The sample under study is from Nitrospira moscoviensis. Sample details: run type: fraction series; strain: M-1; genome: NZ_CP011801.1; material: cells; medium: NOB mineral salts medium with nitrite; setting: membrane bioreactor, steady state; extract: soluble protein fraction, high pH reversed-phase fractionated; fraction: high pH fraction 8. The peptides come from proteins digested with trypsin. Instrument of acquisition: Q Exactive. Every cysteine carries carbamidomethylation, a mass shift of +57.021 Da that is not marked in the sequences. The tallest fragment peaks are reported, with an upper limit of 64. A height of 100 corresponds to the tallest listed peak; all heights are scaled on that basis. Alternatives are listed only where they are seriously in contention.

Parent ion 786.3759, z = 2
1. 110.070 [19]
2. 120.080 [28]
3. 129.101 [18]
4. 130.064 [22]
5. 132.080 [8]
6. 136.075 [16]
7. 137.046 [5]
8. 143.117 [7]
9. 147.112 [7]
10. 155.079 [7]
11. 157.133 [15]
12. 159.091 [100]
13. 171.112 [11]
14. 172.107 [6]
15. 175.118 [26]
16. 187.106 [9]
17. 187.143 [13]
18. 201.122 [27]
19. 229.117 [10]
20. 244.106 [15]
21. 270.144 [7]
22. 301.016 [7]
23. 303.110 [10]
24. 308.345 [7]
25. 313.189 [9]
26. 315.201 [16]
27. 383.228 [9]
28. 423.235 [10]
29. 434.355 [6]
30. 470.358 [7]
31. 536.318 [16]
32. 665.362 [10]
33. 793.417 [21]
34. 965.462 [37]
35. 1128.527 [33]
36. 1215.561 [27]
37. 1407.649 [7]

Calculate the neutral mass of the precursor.
1570.737 Da, where the mass equals 2 times (m/z − 1.00728).

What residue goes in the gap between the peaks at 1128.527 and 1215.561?
The gap is 87.034, which matches serine (S), residue mass 87.032.

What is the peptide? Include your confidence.
  LGWSYGDQELFTR [99%]

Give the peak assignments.
120.080 is imm. F; 136.075 is imm. Y; 143.117 is a2; 159.091 is imm. W; 171.112 is b2; 175.118 is y1; 244.106 is internal-GW; 423.235 is y3; 536.318 is y4; 665.362 is y5; 793.417 is y6; 965.462 is y8; 1128.527 is y9; 1215.561 is y10

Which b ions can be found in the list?
b2.

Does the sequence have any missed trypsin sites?
No missed sites.